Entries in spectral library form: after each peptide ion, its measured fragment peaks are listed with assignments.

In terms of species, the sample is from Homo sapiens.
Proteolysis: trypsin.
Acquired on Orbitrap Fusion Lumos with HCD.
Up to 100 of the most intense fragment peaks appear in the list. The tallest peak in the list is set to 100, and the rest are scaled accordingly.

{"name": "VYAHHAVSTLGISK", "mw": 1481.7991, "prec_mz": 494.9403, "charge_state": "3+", "mz": [136.0756, 235.1445, 692.3765, 129.1022, 1012.5845, 234.1450, 875.5154, 705.4176, 209.1034, 610.8430, 506.7955, 675.3466, 777.3739, 147.1127, 575.3249, 804.4872, 404.2521, 679.3360, 325.1515, 788.4284, 372.1687, 175.1188, 201.0869, 326.1729, 874.4645, 185.1648, 233.1651, 201.1234, 438.2456, 130.0862, 173.0921, 263.1400, 340.1707, 649.3123, 761.3664, 588.3117, 727.4013, 346.1634, 375.7067, 424.2180, 516.2632, 760.3724, 550.2440, 1037.5216, 517.3299, 173.1284, 593.3241, 597.3126, 580.2745, 328.1534, 831.4145, 275.1258, 226.1552, 143.1178, 608.2986, 459.2686, 509.2307, 297.1570, 216.1353, 207.1132, 486.2536, 187.1443, 241.1293, 396.2235, 618.3837, 602.3420, 485.7545, 215.1393, 481.2341, 244.1662, 159.0765, 197.1289, 226.1191, 359.1946, 779.4260, 729.3894, 601.3243, 469.3177, 747.3833, 666.3627, 171.1127, 816.4133, 519.2617, 131.0813, 748.3700, 155.0813, 380.1847, 417.2015, 212.1031, 395.2077, 581.2867, 200.1391, 272.1714, 759.4012, 683.3619, 1151.6125, 261.1606, 183.1131, 471.2402, 446.2330], "y": [100, 74, 60, 58, 57, 56, 51, 46, 41, 40, 39, 36, 33, 32, 30, 29, 29, 28, 28, 27, 23, 22, 22, 21, 21, 20, 18, 18, 17, 17, 17, 17, 16, 16, 15, 15, 15, 15, 14, 14, 14, 14, 13, 13, 13, 13, 12, 12, 12, 12, 11, 11, 10, 10, 10, 10, 10, 10, 10, 10, 9, 9, 9, 9, 9, 9, 9, 9, 9, 9, 9, 9, 9, 9, 8, 8, 8, 8, 8, 8, 8, 8, 8, 8, 8, 8, 8, 8, 8, 8, 8, 8, 8, 7, 7, 7, 7, 7, 7, 7], "ion": ["immonium Y", "a2", "y13^2", "y1-H2O", "y10", "y2", "y9", "y7", "int(AH)", "y12^2", "y10^2", "", "", "y1", "y11^2", "y8", "y4", "b6", "", "", "int(YAH)", "", "", "", "", "", "", "int(IS)", "", "y1-NH3", "", "b2", "b6^2", "", "", "", "", "int(AHH)", "", "b8-H2O^2", "", "", "", "", "", "int(IS-CO)", "", "", "", "", "", "int(HH)", "", "int(AV-CO)", "b5", "", "int(YAHH)", "", "y2-H2O", "", "", "int(TL-CO)", "", "", "y6", "", "", "int(TL)", "", "", "", "int(TL-H2O)", "", "int(AVST)", "", "", "", "", "", "", "int(AV)", "", "", "", "", "", "", "int(AHHA)", "", "int(HAVS)", "", "", "", "", "", "", "", "int(IS-H2O)", "b4", ""]}
Confidence: very strong